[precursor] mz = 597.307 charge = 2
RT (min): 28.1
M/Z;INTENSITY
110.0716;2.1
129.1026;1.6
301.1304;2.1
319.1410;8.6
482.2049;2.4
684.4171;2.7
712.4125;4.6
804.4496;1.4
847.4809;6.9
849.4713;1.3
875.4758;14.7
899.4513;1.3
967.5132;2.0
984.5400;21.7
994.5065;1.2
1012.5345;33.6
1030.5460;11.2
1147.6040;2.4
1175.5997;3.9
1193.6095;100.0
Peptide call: RNKEAIYHY [0.90]
Modified residues: none; Calculated mass: 1192.5989 Da; Matched intensity: 88%; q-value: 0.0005; Source protein: Protein O-mannosyl-transferase TMTC1 (TMTC1, Q8IUR5); Protein positions: 498-506; Taxon: Homo sapiens; Observed mass: 1192.599 Da; Residues the ladder does not order: R1-I6
Interpreted peaks:
- 110.0716: imm. H
- 301.1304: y2-H2O+
- 319.1410: y2+
- 482.2049: y3+
- 684.4171: a6+
- 712.4125: b6+
- 847.4809: a7+
- 875.4758: b7+
- 984.5400: a8+
- 1012.5345: b8+
- 1193.6095: precursor+

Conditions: Source organism: Homo sapiens. HLA-I immunoprecipitation with W6/32 antibody, peptides eluted in 10% acetic acid, fractionated by RP-HPLC (odd/even pools), analysed on Ultimate 3000 RSLCnano with Fusion Lumos, C18 column, DDA, label-free. Sample conditions: strain: ECN90 beta-cell line; material: pancreatic beta cells; treatment: interferon-alpha; fraction: odd HPLC fractions pool. Digestion protocol: none (no protease).